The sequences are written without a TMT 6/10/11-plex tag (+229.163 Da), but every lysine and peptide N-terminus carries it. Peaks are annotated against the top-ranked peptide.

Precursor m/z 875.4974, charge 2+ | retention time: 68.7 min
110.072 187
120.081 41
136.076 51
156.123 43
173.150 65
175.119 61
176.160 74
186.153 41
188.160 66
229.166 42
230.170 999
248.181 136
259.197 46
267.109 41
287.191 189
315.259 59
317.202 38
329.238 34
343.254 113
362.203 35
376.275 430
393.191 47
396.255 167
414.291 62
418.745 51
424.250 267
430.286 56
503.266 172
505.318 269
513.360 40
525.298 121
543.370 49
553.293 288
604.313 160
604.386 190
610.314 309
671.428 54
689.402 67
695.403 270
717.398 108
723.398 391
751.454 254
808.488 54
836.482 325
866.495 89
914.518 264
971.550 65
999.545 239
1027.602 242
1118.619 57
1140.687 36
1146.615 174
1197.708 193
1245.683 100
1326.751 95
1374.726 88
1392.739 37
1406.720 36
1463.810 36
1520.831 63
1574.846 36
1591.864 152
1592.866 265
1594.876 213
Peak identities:
m/z 376.275: y1
m/z 505.318: y2
m/z 604.386: y3
m/z 751.454: y4
m/z 914.518: y5
m/z 1027.602: y6
m/z 1140.687: y7
m/z 1197.708: y8
m/z 1326.751: y9
m/z 1463.810: y10
m/z 287.191: b1
m/z 424.250: b2
m/z 553.293: b3
m/z 610.314: b4
m/z 723.398: b5
m/z 362.203: b5^2+
m/z 836.482: b6
m/z 418.745: b6^2+
m/z 999.545: b7
m/z 1146.615: b8
m/z 1245.683: b9
m/z 1374.726: b10
m/z 259.197: a1
m/z 396.255: a2
m/z 525.298: a3
m/z 695.403: a5
m/z 808.488: a6
m/z 971.550: a7
m/z 1118.619: a8
m/z 866.495: parent-H2O^2+
m/z 267.109: internal HE
m/z 110.072: Imm-H
m/z 120.081: Imm-F
m/z 136.076: Imm-Y
m/z 230.170: intact tag
Candidate peptides:
  GHEGILYFVEK (very high, 99%)
PTMs: only the fixed ones
Formula: C77[13C]8H130N16[15N]2O21
Calculated monoisotopic mass: 1748.9867 Da
Mass error: -3.7 ppm
Explained intensity: 74%
Cleavages seen: 10 of 10
Protein: Myomesin-1 (MYOM1, A0A9L0SLX0)
Protein positions: 674-684
Taxon: Equus caballus
Observed mass: 1748.980 Da
Order not fixed by the main ion series: none

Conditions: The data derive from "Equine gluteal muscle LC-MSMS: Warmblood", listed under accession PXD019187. Sample organism: Equus caballus. Conditions of this sample: strain: Warmblood; material: gluteus medius muscle; mixed groups: myofibrillar myopathy and control horses in one TMT10 set; extract: RIPA buffer protein extract, tryptic peptides. For digestion, trypsin was used. The instrument in this experiment was Q Exactive HF.